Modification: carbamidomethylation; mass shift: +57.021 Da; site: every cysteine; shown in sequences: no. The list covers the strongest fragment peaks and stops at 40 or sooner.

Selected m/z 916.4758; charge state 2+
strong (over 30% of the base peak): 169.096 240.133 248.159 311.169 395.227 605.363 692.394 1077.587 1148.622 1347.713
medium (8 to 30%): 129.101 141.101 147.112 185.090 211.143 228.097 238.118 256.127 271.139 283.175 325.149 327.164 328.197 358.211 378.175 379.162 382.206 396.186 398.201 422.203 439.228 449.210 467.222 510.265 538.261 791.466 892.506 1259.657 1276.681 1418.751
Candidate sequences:
#1 ASSPAAAQAGQTVSPLFTK: confident, 99%
Modified residues: none
Error: -5.7 ppm
Intensity explained: 90%
Bonds covered: 12 of 18
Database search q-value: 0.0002
Species: Nitrospira moscoviensis
Interpreted peaks: y1 (147.112) | y2 (248.159) | y3 (395.227) | y5 (605.363) | y6 (692.394) | y7 (791.466) | y8 (892.506) | y10 (1077.587) | y11 (1148.622) | y12 (1276.681) | y13 (1347.713) | y14 (1418.751) | y1-H2O (129.101) | y12-NH3 (1259.657) | b3-H2O (228.097) | b4-H2O (325.149) | b5-H2O (396.186) | b6-H2O (467.222) | b7-H2O (538.261) | int(PA-CO) (141.101) | int(PA) (169.096) | int(SP) (185.090) | int(PL) (211.143) | int(SPA-H2O) (238.118) | int(PAA) (240.133) | int(SPA) (256.127) | int(AAQ) (271.139) | int(PAAA) (311.169) | int(SPAA) (327.164) | int(PLF) (358.211) | int(PAAAQ) (439.228) | int(PAAAQA) (510.265)

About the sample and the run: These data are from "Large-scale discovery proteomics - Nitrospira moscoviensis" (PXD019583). Species of origin: Nitrospira moscoviensis. Recorded for this sample: run type: fraction series; strain: M-1; genome: NZ_CP011801.1; material: cells; medium: NOB mineral salts medium with nitrite; setting: membrane bioreactor, steady state; extract: soluble protein fraction, high pH reversed-phase fractionated; fraction: high pH fraction 5. Digestion was done with trypsin. Analysis was carried out on Q Exactive.